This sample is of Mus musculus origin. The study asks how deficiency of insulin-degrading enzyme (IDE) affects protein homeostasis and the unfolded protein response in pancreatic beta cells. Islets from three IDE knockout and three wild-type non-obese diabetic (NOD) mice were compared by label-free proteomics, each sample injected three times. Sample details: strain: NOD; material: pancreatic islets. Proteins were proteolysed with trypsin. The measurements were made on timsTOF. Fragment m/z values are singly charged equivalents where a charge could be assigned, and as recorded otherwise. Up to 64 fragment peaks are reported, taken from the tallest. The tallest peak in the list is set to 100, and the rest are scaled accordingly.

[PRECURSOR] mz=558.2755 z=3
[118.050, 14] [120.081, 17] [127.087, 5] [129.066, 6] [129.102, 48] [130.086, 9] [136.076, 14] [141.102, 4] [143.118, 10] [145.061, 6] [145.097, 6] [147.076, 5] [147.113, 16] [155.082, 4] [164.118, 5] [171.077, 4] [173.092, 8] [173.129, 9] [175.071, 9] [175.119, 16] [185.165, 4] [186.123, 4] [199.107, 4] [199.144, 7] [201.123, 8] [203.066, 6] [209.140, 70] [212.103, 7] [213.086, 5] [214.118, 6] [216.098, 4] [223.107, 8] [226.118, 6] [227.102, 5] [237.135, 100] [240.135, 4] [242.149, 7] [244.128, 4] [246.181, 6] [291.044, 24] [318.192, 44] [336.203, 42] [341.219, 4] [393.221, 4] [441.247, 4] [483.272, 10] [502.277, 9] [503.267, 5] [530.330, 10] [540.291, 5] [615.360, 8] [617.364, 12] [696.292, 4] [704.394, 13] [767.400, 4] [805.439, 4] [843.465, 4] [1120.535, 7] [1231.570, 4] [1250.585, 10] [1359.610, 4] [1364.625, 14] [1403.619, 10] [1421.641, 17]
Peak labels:
129.102: y1-H2O
147.113: y1
704.394: y8
617.364: y7
530.330: y6
130.086: y1-NH3
173.129: y3^2
246.181: y2
145.061: a2
805.439: y9
696.292: b7
What it could be:
#1 DGTEGHVTATSSGAGVVK 90%
Modifications: none; Elemental formula: C68H113N21O28; Theoretical neutral mass: 1671.8064 Da; Matched intensity: 18%; Bond coverage: 8 of 17; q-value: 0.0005; Source protein: Serine/threonine-protein kinase WNK1 (Wnk1, P83741); Location: 1834-1851; Taxon: Mus musculus; Neutral mass: 1671.805 Da; Order taken from the database: D1-V7, T8-A9, G13-G15